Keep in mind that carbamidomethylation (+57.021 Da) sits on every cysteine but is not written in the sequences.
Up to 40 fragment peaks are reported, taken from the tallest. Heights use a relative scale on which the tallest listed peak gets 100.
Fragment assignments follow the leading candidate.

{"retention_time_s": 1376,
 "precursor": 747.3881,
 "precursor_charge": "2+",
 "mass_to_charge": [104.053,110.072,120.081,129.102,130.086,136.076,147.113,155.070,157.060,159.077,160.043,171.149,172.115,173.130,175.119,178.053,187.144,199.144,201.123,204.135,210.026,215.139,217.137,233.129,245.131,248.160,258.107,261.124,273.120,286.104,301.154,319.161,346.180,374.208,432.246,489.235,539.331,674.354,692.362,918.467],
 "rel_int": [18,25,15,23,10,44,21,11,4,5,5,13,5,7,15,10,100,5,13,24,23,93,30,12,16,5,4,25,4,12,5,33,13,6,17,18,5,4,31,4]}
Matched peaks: y1 +K 147.113, y2 +G 204.135, y3 +N[+0.9840] 319.161, y4 +I 432.246, y6 +PY 692.362, b2 +TI 215.139, b3 +M 346.180, y1-H2O 129.102, y1-NH3 130.086, a2 187.144, int. SA 159.077, int. IM-CO 217.137, int. PY-CO 233.129, int. IM 245.131, int. PY 261.124, int. ANS 273.120, int. PYI 374.208, int. PYIN[+0.9840] 489.235, immonium M 104.053, immonium Y 136.076
Top hit: TIMLANSAPYIN[+0.9840]GK
Confidence: 0.99
PTMs: deamidation on N12
Molecular formula: C66H108N16O21S
Theoretical neutral mass: 1492.7596 Da
Error: +1.4 ppm
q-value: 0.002
Neutral mass: 1492.762 Da
Order not shown by the fragments: T1-I2, L4-A8, P9-Y10

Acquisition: Organism of origin: Glycine max. Experimental condition: strain: Williams 82; material: stem; genotype: GmIFS2-YFP transgenic; treatment: Sclerotinia sclerotiorum infection; extract: anti-GFP co-immunoprecipitation. Cleavage enzyme: trypsin. Instrument: Q Exactive.